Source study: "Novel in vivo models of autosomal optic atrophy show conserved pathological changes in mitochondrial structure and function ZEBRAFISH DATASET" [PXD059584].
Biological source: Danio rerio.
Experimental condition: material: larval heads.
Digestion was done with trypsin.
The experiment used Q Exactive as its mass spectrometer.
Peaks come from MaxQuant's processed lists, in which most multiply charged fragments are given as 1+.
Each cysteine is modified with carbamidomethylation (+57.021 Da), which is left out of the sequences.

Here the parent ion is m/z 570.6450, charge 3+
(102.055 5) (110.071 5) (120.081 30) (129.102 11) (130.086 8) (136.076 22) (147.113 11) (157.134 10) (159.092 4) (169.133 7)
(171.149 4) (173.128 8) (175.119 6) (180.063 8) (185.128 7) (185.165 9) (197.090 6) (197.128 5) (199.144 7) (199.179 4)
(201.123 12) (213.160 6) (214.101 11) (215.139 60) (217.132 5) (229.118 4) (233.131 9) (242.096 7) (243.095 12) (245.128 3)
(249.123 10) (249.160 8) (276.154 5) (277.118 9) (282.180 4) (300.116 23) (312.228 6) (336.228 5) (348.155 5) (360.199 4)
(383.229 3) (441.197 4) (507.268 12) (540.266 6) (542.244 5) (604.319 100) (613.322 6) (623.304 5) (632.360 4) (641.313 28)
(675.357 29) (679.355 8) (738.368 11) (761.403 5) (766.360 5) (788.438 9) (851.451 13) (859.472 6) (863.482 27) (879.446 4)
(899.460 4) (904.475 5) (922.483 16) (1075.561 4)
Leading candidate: TPVEDVPLAIAPFQGR - 98%
PTMs: none; Chemical formula: C78H124N20O23; Precursor error: -1.0 ppm; Share of listed intensity explained: 43%; Order not shown by the fragments: T1-D5, Q14-G15
Interpreted peaks:
ion	m/z
imm. E	102.055
imm. F	120.081
y1	175.119
int PLA	282.180
y3	360.199
int PVED	441.197
y4	507.268
int PVEDV	540.266
b5	542.244
y5	604.319
a6	613.322
b6-H2O	623.304
b6	641.313
y6	675.357
b7	738.368
y7	788.438
b8	851.451
y8	859.472
b9-H2O	904.475
b9	922.483